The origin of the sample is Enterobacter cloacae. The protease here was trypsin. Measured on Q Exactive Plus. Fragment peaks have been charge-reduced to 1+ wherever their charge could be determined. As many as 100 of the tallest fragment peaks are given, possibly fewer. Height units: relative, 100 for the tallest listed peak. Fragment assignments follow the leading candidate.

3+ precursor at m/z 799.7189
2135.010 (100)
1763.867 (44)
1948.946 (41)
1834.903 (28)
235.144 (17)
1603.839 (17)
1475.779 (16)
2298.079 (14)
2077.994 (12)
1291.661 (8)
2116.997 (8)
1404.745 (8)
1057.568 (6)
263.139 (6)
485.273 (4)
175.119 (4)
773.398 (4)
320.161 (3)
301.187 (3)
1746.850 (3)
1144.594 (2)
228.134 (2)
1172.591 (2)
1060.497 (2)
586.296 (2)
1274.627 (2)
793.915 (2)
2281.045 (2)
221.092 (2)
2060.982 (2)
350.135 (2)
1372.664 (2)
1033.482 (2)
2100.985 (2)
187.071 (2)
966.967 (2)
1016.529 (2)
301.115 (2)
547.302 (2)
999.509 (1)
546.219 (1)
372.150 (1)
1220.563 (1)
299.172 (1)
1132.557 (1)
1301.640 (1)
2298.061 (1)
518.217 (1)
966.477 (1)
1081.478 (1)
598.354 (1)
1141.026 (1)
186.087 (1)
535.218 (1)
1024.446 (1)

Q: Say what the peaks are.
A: y1 (175.119), y4 (547.302), y6 (773.398), y8 (1016.529), y9 (1144.594), y10 (1291.661), y11 (1404.745), y12 (1475.779), y13 (1603.839), y14 (1763.867), y15 (1834.903), y16 (1948.946), y17 (2077.994), y18 (2135.010), y19 (2298.079), b2 (263.139), b3 (320.161), y8-NH3 (999.509), y10-NH3 (1274.627), y13-NH3²⁺ (793.915), y14-NH3 (1746.850), y17-NH3 (2060.982), y18-H2O (2116.997), y19-NH3 (2281.045), y19-NH3²⁺ (1141.026), b5-NH3 (546.219), a2 (235.144), internal-NA (186.087), internal-GE (187.071), internal-YG (221.092), internal-GEN (301.115), internal-YGE (350.135), internal-GENA (372.150)

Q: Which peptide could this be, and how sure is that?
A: VYGENAC(+57.02)QALFQSRPEC(+57.02)IVR (prob. 0.99)

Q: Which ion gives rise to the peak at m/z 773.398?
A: Ion y6 is the peak at m/z 773.398: the last 6 residues (PECIVR), charge 1+.